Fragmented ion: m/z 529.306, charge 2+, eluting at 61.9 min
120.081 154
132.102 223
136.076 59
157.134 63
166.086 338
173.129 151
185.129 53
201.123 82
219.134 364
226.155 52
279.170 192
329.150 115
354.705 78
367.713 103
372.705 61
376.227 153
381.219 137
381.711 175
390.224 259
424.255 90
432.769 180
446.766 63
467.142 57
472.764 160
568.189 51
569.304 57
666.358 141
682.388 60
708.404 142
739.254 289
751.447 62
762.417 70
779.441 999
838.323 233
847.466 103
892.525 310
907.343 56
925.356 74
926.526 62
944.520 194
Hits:
1. LPKGPSQALF (prob. 98%)
Intensity explained: 58% | Cleavages seen: 5 of 9 | Protein: Leukocyte immunoglobulin-like receptor subfamily B member 5 (LILRB5, O75023) | Protein positions: 171-180
Peak labels:
immonium F: 120.081
int. AL-CO: 157.134
y1: 166.086
int. AL: 185.129
int. PK: 226.155
y2: 279.170
b7 2+: 354.705
b8-H2O 2+: 381.219
b8-NH3 2+: 381.711
b8 2+: 390.224
b9 2+: 446.766
y9 2+: 472.764
b7: 708.404
a8: 751.447
b8-NH3: 762.417
b8: 779.441
y8: 847.466
b9: 892.525
y9: 944.520

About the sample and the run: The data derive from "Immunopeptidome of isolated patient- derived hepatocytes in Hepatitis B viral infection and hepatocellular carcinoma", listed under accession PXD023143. Organism(s): Homo sapiens. The sample: extract: HLA-I bound peptides (immunoprecipitation). Keep in mind that nobody digested this sample with a protease before measuring it. These are HCD spectra acquired on Orbitrap Fusion Lumos.